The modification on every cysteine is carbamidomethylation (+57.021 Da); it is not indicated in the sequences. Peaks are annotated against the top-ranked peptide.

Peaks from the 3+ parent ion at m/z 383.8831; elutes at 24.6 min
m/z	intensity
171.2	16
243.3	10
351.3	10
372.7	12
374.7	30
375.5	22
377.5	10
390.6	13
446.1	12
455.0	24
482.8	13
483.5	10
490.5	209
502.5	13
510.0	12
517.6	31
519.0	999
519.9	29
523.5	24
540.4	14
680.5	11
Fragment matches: y_7++ 455.0, y_8++ or b_9-H2O++ 490.5, y_4 517.6, y_9++ 519.0
Suggested sequence: IGAEVYHNLK(+6.02)
Confidence: 0.99
Mods: a heavy SILAC label on K10; Chemical formula: C46[13C]6H82N14O15; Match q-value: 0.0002; Protein: Alpha-enolase (ENO1, P06733); Location: 184-193; Species: Homo sapiens; Stretches of unproven order: G2-A3, E4-Y6, H7-K10

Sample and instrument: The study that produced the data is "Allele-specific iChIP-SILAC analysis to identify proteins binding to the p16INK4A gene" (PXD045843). Organism of origin: Homo sapiens. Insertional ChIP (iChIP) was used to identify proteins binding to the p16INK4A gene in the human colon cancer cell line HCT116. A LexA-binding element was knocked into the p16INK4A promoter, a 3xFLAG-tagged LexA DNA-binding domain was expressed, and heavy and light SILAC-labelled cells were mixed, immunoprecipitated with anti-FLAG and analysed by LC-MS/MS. Experimental condition: strain: HCT116; material: cells; treatment: anti-FLAG immunoprecipitation (iChIP of p16INK4A locus). Digestion protease: trypsin. Note that the data were acquired on LTQ Orbitrap Velos with CID fragmentation. The fragment scans are low resolution (about ±0.5 m/z).